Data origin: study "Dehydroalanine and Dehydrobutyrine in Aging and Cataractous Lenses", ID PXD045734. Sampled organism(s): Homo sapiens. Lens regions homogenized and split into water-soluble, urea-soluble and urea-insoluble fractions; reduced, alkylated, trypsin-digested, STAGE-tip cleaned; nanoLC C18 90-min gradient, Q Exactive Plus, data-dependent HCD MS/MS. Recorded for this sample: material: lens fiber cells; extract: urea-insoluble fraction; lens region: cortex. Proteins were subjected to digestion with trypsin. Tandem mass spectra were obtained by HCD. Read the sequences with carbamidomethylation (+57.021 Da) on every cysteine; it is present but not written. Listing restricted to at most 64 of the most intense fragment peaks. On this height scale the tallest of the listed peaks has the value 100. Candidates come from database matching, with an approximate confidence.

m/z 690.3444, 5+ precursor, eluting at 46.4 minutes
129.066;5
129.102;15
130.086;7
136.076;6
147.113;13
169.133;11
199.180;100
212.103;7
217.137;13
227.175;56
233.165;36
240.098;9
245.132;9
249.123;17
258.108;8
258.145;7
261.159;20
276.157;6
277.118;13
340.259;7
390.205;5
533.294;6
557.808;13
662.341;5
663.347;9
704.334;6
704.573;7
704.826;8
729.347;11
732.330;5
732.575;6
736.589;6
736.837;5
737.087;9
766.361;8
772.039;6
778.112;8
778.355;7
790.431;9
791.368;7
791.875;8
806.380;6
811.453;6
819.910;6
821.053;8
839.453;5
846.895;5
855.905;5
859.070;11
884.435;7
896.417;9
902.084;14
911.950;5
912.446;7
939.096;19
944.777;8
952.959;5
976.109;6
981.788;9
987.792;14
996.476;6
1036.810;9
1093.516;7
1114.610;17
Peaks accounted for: 147.113 [y1 +K]; 276.157 [y2 +E]; 533.294 [y5 +TGV]; 662.341 [y6 +E]; 790.431 [y7 +K]; 1114.610 [y10 +PNL]; 557.808 [y10^2]; 819.910 [y15^2]; 884.435 [y16^2 +E]; 952.959 [y17^2 +H]; 996.476 [y18^2 +S]; 1093.516 [y20^2 +GH]; 729.347 [y20^3]; 772.039 [y21^3 +Q]; 821.053 [y22^3 +F]; 859.070 [y23^3 +N]; 902.084 [y24^3 +E]; 944.777 [y25^3 +Q]; 987.792 [y26^3 +E]; 1036.810 [y27^3 +F]; 227.175 [b2 +II]; 340.259 [b3 +I]; 129.102 [y1-18]; 130.086 [y1-17]; 258.145 [y2-18]; 896.417 [b15-18^2]; 199.180 [a2]; 212.103 [PN internal]; 233.165 [IF-28 internal]; 240.098 [EQ-18 internal]; 249.123 [FE-28 internal]; 258.108 [EQ internal]; 261.159 [IF internal]; 277.118 [FE internal]; 390.205 [IFE internal]
Leading candidate: IIIFEQENFQGHSHELN[Ammonia-loss]GPCPNLKETGVEK [fair]
Precursor neutral mass: 3446.686 Da